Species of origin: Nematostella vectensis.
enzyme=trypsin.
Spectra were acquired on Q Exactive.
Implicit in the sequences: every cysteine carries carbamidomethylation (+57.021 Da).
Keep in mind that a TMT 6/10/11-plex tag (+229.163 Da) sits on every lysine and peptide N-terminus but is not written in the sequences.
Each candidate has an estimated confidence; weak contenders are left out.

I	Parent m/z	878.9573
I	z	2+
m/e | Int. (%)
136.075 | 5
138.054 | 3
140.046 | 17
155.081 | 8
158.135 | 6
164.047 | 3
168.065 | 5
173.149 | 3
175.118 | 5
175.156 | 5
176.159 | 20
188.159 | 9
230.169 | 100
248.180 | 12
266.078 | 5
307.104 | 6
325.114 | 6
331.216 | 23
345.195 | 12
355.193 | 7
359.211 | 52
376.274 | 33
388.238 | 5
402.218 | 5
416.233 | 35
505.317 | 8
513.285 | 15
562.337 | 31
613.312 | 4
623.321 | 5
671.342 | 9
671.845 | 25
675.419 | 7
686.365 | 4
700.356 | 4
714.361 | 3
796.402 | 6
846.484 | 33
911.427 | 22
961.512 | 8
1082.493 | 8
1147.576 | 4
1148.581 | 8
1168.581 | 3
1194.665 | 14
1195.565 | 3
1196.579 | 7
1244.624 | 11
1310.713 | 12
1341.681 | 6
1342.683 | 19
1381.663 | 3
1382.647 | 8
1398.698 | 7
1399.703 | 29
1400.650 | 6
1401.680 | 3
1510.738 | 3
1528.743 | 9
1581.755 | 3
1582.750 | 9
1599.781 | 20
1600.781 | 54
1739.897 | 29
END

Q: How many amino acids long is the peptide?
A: 13 amino acid residues.

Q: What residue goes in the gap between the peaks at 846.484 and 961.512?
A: Subtraction gives 115.028, which matches the residue mass of aspartate (D) (115.027).

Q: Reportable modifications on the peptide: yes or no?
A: No reportable modification.

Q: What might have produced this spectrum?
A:
#1 EGPPGEDGNIGEK, 99%

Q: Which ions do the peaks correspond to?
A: 230.17: whole tag, 359.21: b1, 416.23: b2, 376.27: y1, 846.48: y6, 562.34: y3, 331.22: a1, 911.43: b7, 513.29: b3, 1244.62: y10, 671.34: y11++, 505.32: y2, 1082.49: b9, 961.51: y7, 1398.70: y12, 675.42: y4, 1341.68: y11, 796.40: b6, 388.24: a2, 1147.58: y9, 1195.57: b10

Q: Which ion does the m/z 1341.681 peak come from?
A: m/z 1341.681 = y11; the last 11 residues (PPGEDGNIGEK), charge 1+.

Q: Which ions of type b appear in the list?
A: b1, b2, b3, b6, b7, b9 and b10.

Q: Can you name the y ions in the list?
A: y1, y2, y3, y4, y6, y7, y9, y10, y11 and y12.

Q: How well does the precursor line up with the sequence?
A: The mass error is -2.5 ppm, as the calculated m/z is 878.9595.